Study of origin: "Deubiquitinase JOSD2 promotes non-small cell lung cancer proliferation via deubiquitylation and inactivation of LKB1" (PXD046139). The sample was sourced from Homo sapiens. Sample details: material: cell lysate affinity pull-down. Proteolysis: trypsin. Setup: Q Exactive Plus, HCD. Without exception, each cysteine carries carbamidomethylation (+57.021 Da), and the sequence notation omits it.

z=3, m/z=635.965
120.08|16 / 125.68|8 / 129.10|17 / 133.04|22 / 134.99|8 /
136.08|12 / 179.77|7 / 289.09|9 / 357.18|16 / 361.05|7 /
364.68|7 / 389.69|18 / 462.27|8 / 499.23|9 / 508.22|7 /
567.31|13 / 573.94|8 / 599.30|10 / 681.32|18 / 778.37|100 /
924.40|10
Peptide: INEPICQCLPGYQGEK
Match confidence: 0.90
Theoretical neutral mass: 1904.8761 Da
Share of listed intensity explained: 65%
Cleavages seen: 4 of 15
From protein: Slit homolog 2 protein (SLIT2, O94813)
Species: Homo sapiens
Residues the ladder does not order: I1-E3, P4-I5, C6-L9, G11-K16
Identified fragments: 778.37 (y7), 133.04 (imm. C(cam)), 681.32 (y6), 389.69 (y7 2+), 129.10 (y1-H2O), 357.18 (b3), 567.31 (b5), 136.08 (imm. Y)